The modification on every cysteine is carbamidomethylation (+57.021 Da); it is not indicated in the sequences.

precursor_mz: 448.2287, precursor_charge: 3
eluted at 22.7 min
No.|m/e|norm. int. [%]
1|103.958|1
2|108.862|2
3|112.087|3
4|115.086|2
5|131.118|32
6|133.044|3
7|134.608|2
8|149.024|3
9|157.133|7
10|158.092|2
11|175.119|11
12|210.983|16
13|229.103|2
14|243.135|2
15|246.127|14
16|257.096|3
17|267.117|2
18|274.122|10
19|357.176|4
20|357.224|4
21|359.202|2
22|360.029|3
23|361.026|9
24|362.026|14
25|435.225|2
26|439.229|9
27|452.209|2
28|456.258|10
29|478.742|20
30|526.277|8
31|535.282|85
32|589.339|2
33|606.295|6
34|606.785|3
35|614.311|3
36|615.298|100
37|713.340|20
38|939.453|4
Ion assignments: {"175.119": "y1", "359.202": "y3", "456.258": "y4", "713.340": "y6", "357.176": "y6^2", "435.225": "y7^2", "478.742": "y8^2", "535.282": "y9^2", "615.298": "y10^2", "274.122": "b2", "158.092": "y1-NH3", "439.229": "y4-NH3", "939.453": "y8-NH3", "526.277": "y9-H2O^2", "606.295": "y10-H2O^2", "606.785": "y10-NH3^2", "246.127": "a2", "357.224": "int(LSR)", "112.087": "imm R-NH3", "133.044": "imm C(cam)"}
Putative peptide: LCLSRPCPPSR - near certain
Mods: only the fixed ones | Elemental formula: C55H95N19O16S2 | Theoretical neutral mass: 1341.6646 Da | Explained intensity: 75% | Protein: CCN family member 5 (CCN5, O76076) | Taxon: Homo sapiens | Neutral mass: 1341.664 Da | Residues whose order the peaks leave open: P6-C7, P9-S10

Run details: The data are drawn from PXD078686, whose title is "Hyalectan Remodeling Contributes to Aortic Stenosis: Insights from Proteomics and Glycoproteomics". In terms of species, the sample is from Homo sapiens. The protease here was trypsin. The instrument in this experiment was Q Exactive HF; ions were fragmented by HCD.